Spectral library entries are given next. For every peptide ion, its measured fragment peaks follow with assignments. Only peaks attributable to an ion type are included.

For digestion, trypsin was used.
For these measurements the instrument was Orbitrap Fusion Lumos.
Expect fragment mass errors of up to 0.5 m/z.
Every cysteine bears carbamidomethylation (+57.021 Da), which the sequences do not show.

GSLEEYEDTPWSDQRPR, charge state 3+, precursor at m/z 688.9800
775.5, 999 = y12(2+)
556.3, 837 = y4
572.0, 678 = y9(2+)
521.3, 480 = y8(2+)
840.4, 335 = y13(2+)
693.9, 300 = y11(2+)
240.1, 282 = b3-H2O
629.4, 235 = y10(2+)
557.3, 230 = y4 isotope
136.2, 210 = Y immonium
175.1, 181 = y1
746.4, 137 = b13-H2O(2+)
159.0, 132 = W immonium
272.0, 116 = y2
904.4, 104 = y14(2+)
Conf.: 99%

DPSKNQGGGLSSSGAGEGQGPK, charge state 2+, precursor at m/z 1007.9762
301.3, 999 = y3
887.2, 842 = y10
486.2, 719 = y5
213.0, 520 = b2
244.2, 450 = y2
672.3, 411 = y7
950.2, 379 = y21(2+)
901.8, 315 = y20(2+)
129.2, 296 = y1-H2O
410.1, 290 = b4-H2O
428.1, 290 = b4
670.2, 215 = b6
699.2, 168 = a7
869.4, 144 = y10-H2O
185.1, 117 = a2
Conf.: 99%

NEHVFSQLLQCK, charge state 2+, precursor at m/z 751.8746
381.1, 999 = b3
307.2, 705 = y2
110.1, 626 = H immonium
363.1, 614 = b3-H2O
418.1, 461 = y3-NH3
548.2, 446 = y4
480.2, 415 = b4
876.4, 345 = y7
417.2, 312 = y3-H2O
435.1, 310 = y3
842.3, 270 = b7
216.1, 218 = a2
630.4, 204 = y10(2+)
627.3, 173 = b5
661.4, 169 = y5
289.2, 162 = y2-H2O
452.2, 153 = a4
1023.5, 146 = y8
463.1, 143 = b4-NH3
129.1, 135 = y1-H2O
955.4, 113 = b8
789.3, 113 = y6
147.1, 113 = y1
825.3, 107 = b7-NH3
599.2, 100 = a5
621.5, 98 = y10-H2O(2+)
714.2, 95 = b6
743.1, 81 = p-H2O(2+)
772.4, 76 = y6-NH3
610.3, 71 = b5-NH3
244.0, 68 = b2
696.4, 67 = b6-H2O
644.3, 51 = y5-NH3
531.2, 41 = y4-NH3
Conf.: 99%

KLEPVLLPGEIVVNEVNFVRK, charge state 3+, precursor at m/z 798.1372
186.1, 999 = b3(2+)
129.1, 781 = y1-H2O
793.3, 382 = b7
663.4, 294 = y5
371.2, 275 = b3
762.4, 250 = y6
800.6, 238 = y14(2+)
680.3, 207 = b6
891.3, 205 = y7
152.2, 175 = y2(2+)
242.1, 147 = b2
Conf.: 99%

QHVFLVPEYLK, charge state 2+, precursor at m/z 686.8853
649.3, 999 = y5
249.1, 791 = b2-NH3
677.9, 440 = p-H2O(2+)
248.2, 435 = b2-H2O
348.1, 425 = b3-NH3
607.2, 258 = b5-H2O
147.1, 257 = y1
136.0, 244 = Y immonium
495.3, 238 = b4-NH3
129.1, 194 = y1-H2O
365.1, 184 = b3
266.2, 182 = b2
423.3, 167 = y3
260.2, 165 = y2
706.4, 149 = b6-H2O
347.2, 126 = b3-H2O
724.4, 113 = b6
861.6, 110 = y7
748.4, 102 = y6
1008.5, 94 = y8
494.3, 91 = b4-H2O
120.0, 84 = F immonium
625.3, 79 = b5
110.0, 74 = H immonium
Conf.: 99%

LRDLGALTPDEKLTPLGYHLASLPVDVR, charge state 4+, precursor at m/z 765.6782
274.2, 999 = y2
626.4, 414 = b6
585.0, 401 = y5
110.1, 393 = H immonium
856.4, 339 = y8
840.4, 305 = b8
769.2, 301 = y14(2+)
969.4, 294 = y9
762.8, 279 = b14(2+)
785.3, 263 = y7
739.3, 235 = b7
841.5, 184 = b8 isotope
857.5, 169 = y8 isotope
712.2, 168 = b13(2+)
586.0, 158 = y5 isotope
698.4, 156 = y6
819.5, 127 = y15(2+)
175.2, 106 = y1
929.8, 97 = b26(3+)
876.2, 94 = y16(2+)
135.9, 58 = Y immonium
Conf.: 99%